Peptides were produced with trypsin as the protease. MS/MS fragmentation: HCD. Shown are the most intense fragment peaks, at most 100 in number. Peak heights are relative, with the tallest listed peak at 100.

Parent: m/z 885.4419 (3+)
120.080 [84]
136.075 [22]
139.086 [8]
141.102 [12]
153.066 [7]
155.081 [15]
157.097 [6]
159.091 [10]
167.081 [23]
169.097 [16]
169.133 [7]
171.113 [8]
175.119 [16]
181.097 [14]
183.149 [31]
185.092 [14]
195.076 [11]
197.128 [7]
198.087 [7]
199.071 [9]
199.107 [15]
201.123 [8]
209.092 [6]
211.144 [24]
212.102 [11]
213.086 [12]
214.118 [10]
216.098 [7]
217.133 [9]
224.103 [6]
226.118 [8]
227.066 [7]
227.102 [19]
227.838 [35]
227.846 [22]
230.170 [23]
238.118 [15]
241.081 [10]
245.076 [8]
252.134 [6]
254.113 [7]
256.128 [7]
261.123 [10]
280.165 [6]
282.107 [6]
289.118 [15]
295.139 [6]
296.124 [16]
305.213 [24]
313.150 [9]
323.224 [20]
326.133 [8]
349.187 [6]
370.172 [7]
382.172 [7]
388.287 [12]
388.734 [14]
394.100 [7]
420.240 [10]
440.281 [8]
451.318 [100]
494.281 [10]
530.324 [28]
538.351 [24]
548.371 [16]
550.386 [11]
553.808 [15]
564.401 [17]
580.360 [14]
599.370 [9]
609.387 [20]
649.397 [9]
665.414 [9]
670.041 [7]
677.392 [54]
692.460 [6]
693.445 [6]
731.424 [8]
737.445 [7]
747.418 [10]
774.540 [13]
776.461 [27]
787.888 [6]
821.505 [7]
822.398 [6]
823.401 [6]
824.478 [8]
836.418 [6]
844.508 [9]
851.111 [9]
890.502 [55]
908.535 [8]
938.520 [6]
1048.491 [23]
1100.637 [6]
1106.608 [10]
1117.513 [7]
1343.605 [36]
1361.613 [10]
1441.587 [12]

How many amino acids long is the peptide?
A total of 20 residues.

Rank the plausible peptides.
[TMTpro]-GPAFVNPLIPES[Phospho]PEEEELFR (confident)

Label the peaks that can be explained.
y1	175.12
y6	822.40
y8	1048.49
y11	1441.59
b3	530.32
b4	677.39
b5	776.46
b6	890.50
b8	1100.64
y9-H3PO4	1117.51
y11-H3PO4	1343.61
a4	649.40
int(PES[Phospho])	394.10
imm(F)	120.08
cleaved tag	305.21

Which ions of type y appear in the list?
y1, y6, y8 and y11.

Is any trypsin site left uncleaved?
There are none.

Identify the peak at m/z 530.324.
m/z 530.324 = b3; the first 3 residues (GPA), charge 1+.